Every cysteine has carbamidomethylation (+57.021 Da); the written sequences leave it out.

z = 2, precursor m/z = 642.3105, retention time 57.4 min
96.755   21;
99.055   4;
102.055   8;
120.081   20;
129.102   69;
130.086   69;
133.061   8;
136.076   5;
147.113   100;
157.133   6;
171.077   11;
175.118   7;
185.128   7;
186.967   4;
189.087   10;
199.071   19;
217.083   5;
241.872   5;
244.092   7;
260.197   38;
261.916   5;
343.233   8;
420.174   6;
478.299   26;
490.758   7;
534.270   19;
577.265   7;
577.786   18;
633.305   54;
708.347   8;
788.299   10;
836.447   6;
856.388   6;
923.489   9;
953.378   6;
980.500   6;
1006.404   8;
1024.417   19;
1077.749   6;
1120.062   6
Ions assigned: 147.113 = y1; 260.197 = y2; 478.299 = y4; 708.347 = y6; 836.447 = y7; 923.489 = y8; 980.500 = y9; 490.758 = y9++; 534.270 = y10++; 577.786 = y11++; 217.083 = b2; 953.378 = b9; 1024.417 = b10; 129.102 = y1-H2O; 130.086 = y1-NH3; 199.071 = b2-H2O; 788.299 = b8-H2O; 1006.404 = b10-H2O; 102.055 = a1; 189.087 = a2; 633.305 = precursor-H2O++; 157.133 = internal-AI-CO; 185.128 = internal-AI; 120.081 = immonium F
Peptide: ESSGSKDDFAIK
Estimated confidence: 0.99
Theoretical neutral mass: 1282.6041 Da
Error: +1.8 ppm
Matched intensity: 82%
Backbone bonds with an ion: 10 of 11
Source protein: V-type proton ATPase subunit G (TRIADDRAFT_63629, B3RND3)
Observed mass: 1282.606 Da
Residues the ladder does not order: none

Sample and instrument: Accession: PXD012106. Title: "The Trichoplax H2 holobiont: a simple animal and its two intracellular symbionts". The biological source of the sample is Trichoplax sp. H2. The sample: material: whole animals. The proteins had been digested by trypsin. Which instrument and fragmentation? Q Exactive and HCD.